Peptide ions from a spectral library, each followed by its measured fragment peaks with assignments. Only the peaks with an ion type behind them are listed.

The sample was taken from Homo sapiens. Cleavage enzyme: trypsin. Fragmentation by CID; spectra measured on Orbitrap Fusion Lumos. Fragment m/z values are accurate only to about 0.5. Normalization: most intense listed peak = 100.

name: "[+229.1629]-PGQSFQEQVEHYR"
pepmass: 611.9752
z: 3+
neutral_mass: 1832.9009
m_z: [338.25, 438.07, 475.32, 476.23, 493.46, 502.21, 512.36, 513.39, 566.61, 599.41, 604.37, 671.67, 703.45, 746.50, 830.82, 831.50, 874.55, 960.53, 1003.53]
y: [48, 24, 80, 31, 22, 44, 63, 24, 29, 82, 92, 26, 100, 99, 37, 66, 57, 42, 28]
ion: ["y2+", "b6++", "y3+", "y3+ isotope", "b7-H2O++", "b7++", "b3+", "b3+ isotope", "b8++", "b4+", "y4+", "b10-H2O++", "y5+", "b5+", "b12++", "y6+", "b6+", "y7+", "b7+"]
Confidence in the match: 0.99

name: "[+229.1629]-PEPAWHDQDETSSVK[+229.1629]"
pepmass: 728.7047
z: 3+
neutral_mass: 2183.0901
m_z: [376.34, 456.32, 474.36, 475.43, 531.85, 562.44, 595.82, 624.49, 644.57, 649.48, 653.42, 687.93, 718.00, 750.57, 759.45, 768.45, 781.03, 803.07, 810.54, 846.49, 855.66, 861.61, 865.02, 879.60, 895.97, 905.11, 947.52, 994.67, 1062.62, 1105.66, 1122.68, 1237.69]
y: [39, 25, 18, 28, 55, 39, 34, 17, 8, 56, 100, 29, 54, 54, 36, 25, 11, 20, 49, 30, 16, 12, 16, 34, 33, 9, 16, 28, 9, 8, 18, 21]
ion: ["y1+", "b2+", "b6++", "y2+", "b7++", "y3+", "b8++", "b4+", "b9-H2O++", "y4+", "b9++", "y10++", "b10++", "y5+", "b11-H2O++", "b11++", "y11++", "b12-H2O++", "b5+", "b13-H2O++", "b13++", "y6-H2O+", "y13++", "y6+", "b14-H2O++", "b14++", "b6+", "y7+", "b7+", "y8-NH3+", "y8+", "y9+"]
Confidence in the match: 0.99

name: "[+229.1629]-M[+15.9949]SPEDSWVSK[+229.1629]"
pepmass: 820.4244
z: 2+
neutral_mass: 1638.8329
m_z: [463.40, 562.52, 805.51, 811.55, 835.61, 950.61, 1176.75, 1177.65, 1263.79]
y: [21, 11, 51, 25, 100, 12, 34, 13, 21]
ion: ["y2+", "y3+", "b5+", "prec-H2O++", "y5+", "y6+", "y8+", "b8+", "y9+"]
Confidence in the match: 0.99

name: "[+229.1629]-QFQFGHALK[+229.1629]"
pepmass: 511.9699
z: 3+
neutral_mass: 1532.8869
m_z: [349.23, 376.32, 377.44, 451.23, 487.84, 489.43, 490.41, 505.36, 506.16, 523.39, 560.44, 579.90, 633.46, 697.51, 780.46, 837.50]
y: [17, 47, 15, 8, 100, 71, 9, 8, 39, 34, 62, 24, 13, 6, 11, 37]
ion: ["y4++", "y1+", "y1+ isotope", "y6++", "b6++", "y2+", "y2+ isotope", "b2+", "prec-H2O+++", "b7++", "y3+", "b8++", "b3+", "y4+", "b4+", "b5+"]
Confidence in the match: 0.99